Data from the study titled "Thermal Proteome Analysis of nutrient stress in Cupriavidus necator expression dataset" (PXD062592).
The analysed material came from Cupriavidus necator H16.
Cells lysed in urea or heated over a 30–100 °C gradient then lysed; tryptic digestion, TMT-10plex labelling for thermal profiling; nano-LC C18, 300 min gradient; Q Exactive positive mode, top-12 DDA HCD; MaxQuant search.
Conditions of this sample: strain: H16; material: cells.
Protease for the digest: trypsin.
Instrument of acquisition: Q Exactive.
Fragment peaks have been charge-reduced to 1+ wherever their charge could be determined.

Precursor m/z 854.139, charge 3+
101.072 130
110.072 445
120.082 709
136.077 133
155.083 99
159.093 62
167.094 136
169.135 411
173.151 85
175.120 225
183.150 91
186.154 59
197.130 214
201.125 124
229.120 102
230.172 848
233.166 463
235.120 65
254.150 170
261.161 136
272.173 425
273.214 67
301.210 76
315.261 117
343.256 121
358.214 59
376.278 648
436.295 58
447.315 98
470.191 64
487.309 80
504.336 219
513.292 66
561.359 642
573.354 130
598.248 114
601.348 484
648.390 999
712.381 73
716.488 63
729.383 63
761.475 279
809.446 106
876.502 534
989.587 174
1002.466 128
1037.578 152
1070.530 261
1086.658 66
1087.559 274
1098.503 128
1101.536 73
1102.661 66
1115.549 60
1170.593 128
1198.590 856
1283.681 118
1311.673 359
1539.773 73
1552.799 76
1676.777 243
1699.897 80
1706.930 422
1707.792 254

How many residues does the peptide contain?
The peptide is 21 residues long.

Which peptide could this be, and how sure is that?
  FLPVGPLHPENEQLIDISGQK(+229.16), 99%

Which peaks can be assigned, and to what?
[(101.07, "immonium Q"), (110.07, "immonium H"), (120.08, "immonium F"), (230.17, "intact tag"), (233.17, "a2"), (254.15, "int. PVG"), (261.16, "b2"), (358.21, "b3"), (376.28, "y1"), (470.19, "int. PENE"), (487.31, "y2-NH3"), (504.34, "y2"), (561.36, "y3"), (598.25, "int. PENEQ"), (601.35, "int. PVGPLH"), (648.39, "y4"), (761.48, "y5"), (876.50, "y6"), (989.59, "y7"), (1102.66, "y8")]

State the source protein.
Nitrous-oxide reductase (nosZ, Q59105), residues 476 to 496.

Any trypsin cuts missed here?
Missed cleavages: none.

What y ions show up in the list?
y1, y2, y3, y4, y5, y6, y7 and y8.